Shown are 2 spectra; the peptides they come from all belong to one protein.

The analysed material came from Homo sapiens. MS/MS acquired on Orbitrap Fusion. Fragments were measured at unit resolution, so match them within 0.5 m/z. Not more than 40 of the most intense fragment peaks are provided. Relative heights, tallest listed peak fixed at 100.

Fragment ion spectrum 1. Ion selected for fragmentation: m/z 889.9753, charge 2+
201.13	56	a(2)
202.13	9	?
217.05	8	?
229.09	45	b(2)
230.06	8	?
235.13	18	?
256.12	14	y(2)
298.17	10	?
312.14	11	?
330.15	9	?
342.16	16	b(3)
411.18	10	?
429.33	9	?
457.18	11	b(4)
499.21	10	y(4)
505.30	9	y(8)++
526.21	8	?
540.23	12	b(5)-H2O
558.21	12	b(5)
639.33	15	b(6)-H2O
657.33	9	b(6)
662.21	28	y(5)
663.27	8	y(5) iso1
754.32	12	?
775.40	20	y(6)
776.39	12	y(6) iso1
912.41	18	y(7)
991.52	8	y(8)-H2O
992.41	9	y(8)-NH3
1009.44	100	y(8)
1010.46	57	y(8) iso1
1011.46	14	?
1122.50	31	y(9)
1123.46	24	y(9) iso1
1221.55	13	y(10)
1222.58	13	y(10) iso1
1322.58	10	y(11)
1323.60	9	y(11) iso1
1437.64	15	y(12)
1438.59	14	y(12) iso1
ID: DLLDTVLPHLYNETK[Label:13C(6)15N(2)]
Estimated confidence: 99%

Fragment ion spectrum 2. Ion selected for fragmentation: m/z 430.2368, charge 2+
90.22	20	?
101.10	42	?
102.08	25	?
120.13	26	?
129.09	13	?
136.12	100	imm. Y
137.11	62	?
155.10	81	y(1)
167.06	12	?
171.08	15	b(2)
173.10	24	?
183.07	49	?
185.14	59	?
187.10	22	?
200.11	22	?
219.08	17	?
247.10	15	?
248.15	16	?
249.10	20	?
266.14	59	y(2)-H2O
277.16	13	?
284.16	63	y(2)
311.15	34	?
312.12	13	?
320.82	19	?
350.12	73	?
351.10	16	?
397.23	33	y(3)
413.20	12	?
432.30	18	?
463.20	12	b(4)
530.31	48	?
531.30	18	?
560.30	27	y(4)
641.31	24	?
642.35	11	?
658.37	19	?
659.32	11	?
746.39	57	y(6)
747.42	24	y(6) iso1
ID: IGEYLEK[Label:13C(6)15N(2)]
Estimated confidence: 99%

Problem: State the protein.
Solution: Cullin-associated NEDD8-dissociated protein 1 (CAND1, Q86VP6).

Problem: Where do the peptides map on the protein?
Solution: IGEYLEK (249-255), DLLDTVLPHLYNETK (1043-1057).

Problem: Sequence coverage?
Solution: 22/1230 residues (2%).